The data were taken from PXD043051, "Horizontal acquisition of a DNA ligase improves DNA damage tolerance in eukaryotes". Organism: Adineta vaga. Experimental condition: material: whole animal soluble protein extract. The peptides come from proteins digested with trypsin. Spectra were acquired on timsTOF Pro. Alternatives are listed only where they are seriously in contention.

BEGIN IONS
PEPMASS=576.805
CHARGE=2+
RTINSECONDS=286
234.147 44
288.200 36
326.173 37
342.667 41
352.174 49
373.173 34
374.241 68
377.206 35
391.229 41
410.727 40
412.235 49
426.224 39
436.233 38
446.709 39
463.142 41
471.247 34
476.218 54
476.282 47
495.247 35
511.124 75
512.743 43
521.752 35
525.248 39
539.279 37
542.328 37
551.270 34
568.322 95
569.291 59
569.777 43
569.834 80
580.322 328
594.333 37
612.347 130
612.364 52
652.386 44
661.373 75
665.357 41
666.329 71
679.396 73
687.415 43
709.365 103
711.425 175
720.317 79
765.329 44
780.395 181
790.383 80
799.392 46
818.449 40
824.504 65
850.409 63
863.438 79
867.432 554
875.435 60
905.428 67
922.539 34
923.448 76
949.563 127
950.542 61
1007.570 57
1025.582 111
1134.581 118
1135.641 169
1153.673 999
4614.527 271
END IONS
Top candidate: TAISAEPAQHK
ID confidence: secure, 99%
Also possible: nothing close
PTMs: none; Molecular formula: C49H81N15O17; Intensity explained: 22%; Backbone bonds with an ion: 5 of 10; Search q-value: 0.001; Order taken from the database: T1-I3, P7-A8, Q9-K11
Annotation:
ion	m/z
y3	412.235
b10-NH3^2+	495.247
y5	580.322
y6	709.365
y7	780.395
y8-NH3	850.409
y8	867.432